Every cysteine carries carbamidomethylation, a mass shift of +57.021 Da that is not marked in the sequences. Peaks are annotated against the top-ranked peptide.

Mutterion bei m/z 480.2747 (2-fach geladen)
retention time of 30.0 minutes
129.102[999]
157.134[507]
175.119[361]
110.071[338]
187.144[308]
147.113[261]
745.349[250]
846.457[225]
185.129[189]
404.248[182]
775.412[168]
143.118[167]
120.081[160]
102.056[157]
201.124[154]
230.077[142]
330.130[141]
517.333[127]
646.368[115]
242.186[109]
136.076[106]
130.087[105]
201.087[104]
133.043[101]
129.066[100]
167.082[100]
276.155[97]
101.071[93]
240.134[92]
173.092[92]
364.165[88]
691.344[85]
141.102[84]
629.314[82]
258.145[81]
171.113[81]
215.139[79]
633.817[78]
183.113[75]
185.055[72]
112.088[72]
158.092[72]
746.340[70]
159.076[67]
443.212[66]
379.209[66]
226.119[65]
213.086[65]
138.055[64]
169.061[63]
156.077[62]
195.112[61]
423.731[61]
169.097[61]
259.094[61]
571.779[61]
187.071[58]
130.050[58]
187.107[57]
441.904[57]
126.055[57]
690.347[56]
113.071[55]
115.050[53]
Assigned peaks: 147.113 = y1 +K, 276.155 = y2 +E, 404.248 = y3 +K, 517.333 = y4 +L, 646.368 = y5 +E, 775.412 = y6 +E, 846.457 = y7 +A, 423.731 = y7++, 185.129 = b2 +LA, 443.212 = b4 +EE, 129.102 = y1-H2O, 130.087 = y1-NH3, 258.145 = y2-H2O, 379.209 = y6-H2O++, 157.134 = a2, 330.130 = int AEE, 102.056 = E immonium
ID: LAEELKEK (confidence 99%)
Modifications: none
Monoisotopic mass: 958.5335 Da
Mass error: +1.4 ppm
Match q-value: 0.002
Observed mass: 958.535 Da

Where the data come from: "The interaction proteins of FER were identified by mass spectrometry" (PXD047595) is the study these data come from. The sample was taken from Arabidopsis thaliana. The sample: genotype: FER-GFP transgenic; treatment: FER-GFP pull-down. Protein cleavage by trypsin. MS2 spectra: HCD, acquired on Q Exactive Plus.